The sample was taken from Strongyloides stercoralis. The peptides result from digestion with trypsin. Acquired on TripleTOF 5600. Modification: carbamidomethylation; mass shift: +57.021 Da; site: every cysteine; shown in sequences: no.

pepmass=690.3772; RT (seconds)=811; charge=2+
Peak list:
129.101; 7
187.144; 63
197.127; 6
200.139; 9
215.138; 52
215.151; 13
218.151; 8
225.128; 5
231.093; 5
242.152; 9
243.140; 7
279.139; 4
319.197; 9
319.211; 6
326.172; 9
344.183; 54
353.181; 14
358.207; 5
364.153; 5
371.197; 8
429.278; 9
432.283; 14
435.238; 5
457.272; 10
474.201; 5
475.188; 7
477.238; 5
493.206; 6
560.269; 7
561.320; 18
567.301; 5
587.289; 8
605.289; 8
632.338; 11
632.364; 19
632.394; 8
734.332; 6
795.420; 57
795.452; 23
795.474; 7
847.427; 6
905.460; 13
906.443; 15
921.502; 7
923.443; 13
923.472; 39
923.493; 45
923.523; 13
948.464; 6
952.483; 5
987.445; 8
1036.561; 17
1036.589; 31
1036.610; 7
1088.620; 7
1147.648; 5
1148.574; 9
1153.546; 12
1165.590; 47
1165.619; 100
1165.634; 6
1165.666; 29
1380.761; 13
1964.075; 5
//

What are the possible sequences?
TIEIQYAELTAK (confidence 99%)

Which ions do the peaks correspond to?
y1-H2O: 129.101
a2: 187.144
b2-H2O: 197.127
y2-H2O: 200.139
b2: 215.138
y2: 218.151
int IQ: 242.152
y3: 319.197
b3-H2O: 326.172
b3: 344.183
int YAE: 364.153
y4: 432.283
b4: 457.272
int YAEL: 477.238
y5: 561.320
y6: 632.364
y7: 795.420
y8-H2O: 905.460
y8-NH3: 906.443
y8: 923.493
b8: 948.464
y9: 1036.561
y10-NH3: 1148.574
y10: 1165.619

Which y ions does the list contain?
y2, y3, y4, y5, y6, y7, y8, y9 and y10.

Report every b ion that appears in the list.
b2, b3, b4 and b8.

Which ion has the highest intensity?
The ion y10 gives the peak at m/z 1165.619; it corresponds to the last 10 residues (EIQYAELTAK), charge 1+.